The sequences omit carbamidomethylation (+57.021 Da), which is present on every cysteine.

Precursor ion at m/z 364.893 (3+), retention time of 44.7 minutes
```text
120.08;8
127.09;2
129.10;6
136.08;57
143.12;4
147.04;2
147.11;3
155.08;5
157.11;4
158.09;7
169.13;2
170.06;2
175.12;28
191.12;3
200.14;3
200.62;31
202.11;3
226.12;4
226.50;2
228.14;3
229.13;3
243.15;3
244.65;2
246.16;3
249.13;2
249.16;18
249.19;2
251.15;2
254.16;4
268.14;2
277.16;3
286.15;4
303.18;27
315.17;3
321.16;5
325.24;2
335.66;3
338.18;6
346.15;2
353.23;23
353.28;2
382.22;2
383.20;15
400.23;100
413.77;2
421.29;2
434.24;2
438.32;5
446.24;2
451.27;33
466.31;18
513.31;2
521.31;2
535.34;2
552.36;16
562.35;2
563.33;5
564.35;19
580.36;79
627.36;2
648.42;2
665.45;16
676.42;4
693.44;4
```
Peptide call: RPVLNLPGAR
Posterior probability: 0.99
Modified residues: none; Cleavages seen: 8 of 9; Observed mass: 1091.657 Da; Stretches of unproven order: R1-P2
Annotated peaks: 127.09 is internal-PG-CO; 155.08 is internal-PG; 157.11 is y1-H2O; 158.09 is y1-NH3; 175.12 is y1; 200.14 is internal-LN-CO; 200.62 is y4^2+; 226.12 is internal-PGA; 228.14 is internal-LN; 229.13 is y2-NH3; 246.16 is y2; 254.16 is b2; 286.15 is y3-NH3; 303.18 is y3; 325.24 is a3; 353.23 is b3; 382.22 is y4-H2O; 383.20 is y4-NH3; 400.23 is y4; 438.32 is a4; 451.27 is b9-NH3^2+; 466.31 is b4; 513.31 is y5; 552.36 is a5; 562.35 is b5-H2O; 563.33 is b5-NH3; 580.36 is b5; 627.36 is y6; 665.45 is a6; 676.42 is b6-NH3; 693.44 is b6

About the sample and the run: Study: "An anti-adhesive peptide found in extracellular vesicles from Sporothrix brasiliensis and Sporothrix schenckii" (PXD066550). Derived from Sporothrix sp. Enzymatic digestion was performed using trypsin. Fragmentation was carried out by HCD, with Orbitrap Exploris 480 as the instrument.